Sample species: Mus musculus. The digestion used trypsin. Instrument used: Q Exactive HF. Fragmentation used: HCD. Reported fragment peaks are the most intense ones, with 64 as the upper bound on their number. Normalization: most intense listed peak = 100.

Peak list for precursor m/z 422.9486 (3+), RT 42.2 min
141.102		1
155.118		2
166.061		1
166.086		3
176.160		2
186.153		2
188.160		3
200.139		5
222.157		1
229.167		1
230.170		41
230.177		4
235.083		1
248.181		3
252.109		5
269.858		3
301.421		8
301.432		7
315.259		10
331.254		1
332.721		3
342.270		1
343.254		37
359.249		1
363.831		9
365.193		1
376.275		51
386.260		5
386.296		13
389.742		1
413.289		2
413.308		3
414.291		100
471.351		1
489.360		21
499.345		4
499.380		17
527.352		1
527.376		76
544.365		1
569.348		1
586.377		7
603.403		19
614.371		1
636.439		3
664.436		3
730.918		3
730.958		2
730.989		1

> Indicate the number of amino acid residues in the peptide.
Residues: 7.

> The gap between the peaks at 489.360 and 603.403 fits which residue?
The peaks are 114.043 apart, matching asparagine (N) with residue mass 114.043.

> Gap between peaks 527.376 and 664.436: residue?
The gap is 137.060, which matches histidine (H), residue mass 137.059.

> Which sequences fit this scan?
[+229.1629]-LALHNIK[+229.1629]
Conf.: confident
Alternative assignments: none found

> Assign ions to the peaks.
y1	376.275
y2	489.360
y3	603.403
b1	343.254
b2	414.291
b3	527.376
b4	664.436
b4++	332.721
b5++	389.742
y1-NH3	359.249
y2-H2O	471.351
y3-NH3	586.377
a1	315.259
a2	386.296
a3	499.380
a4	636.439
internal HN	252.109
internal LHN	365.193
intact tag	230.170

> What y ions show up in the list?
y1, y2 and y3.